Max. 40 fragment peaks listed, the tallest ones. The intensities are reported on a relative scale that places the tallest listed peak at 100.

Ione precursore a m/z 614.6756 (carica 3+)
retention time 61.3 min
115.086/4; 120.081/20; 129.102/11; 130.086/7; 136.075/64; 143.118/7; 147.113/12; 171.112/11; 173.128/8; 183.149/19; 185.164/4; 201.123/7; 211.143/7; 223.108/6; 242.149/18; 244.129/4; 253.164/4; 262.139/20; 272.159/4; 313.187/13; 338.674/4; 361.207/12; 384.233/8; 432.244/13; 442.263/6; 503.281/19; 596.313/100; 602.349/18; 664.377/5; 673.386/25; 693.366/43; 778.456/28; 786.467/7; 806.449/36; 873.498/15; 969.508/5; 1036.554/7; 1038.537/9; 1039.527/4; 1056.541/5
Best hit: LRNPDPIYSLAVAAVDK - very high
Molecular formula: C83H136N22O25
Calculated mass: 1841.0047 Da
Explained intensity: 93%
Bonds covered: 13 of 16
Stretches of unproven order: L1-N3, P4-D5
Peaks accounted for: y1 (147.113) | y2 (262.139) | y3 (361.207) | y4 (432.244) | y5 (503.281) | y6 (602.349) | y7 (673.386) | y8 (786.467) | y9 (873.498) | y10 (1036.554) | b3 (384.233) | b5 (596.313) | b6 (693.366) | b7 (806.449) | b8 (969.508) | b9 (1056.541) | y1-H2O (129.102) | y1-NH3 (130.086) | y2-H2O (244.129) | b2-NH3 (253.164) | b6-NH3++ (338.674) | b9-H2O (1038.537) | b9-NH3 (1039.527) | a7 (778.456) | int(AV-CO) (143.118) | int(AV) (171.112) | int(SL-CO) (173.128) | int(PI-CO) (183.149) | int(SL) (201.123) | int(PI) (211.143) | int(AVA) (242.149) | int(SLA) (272.159) | int(AVAA) (313.187) | Y immonium (136.075)

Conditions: Sample conditions: material: cell pellet. The proteins were cleaved with trypsin. Source instrument: Q Exactive.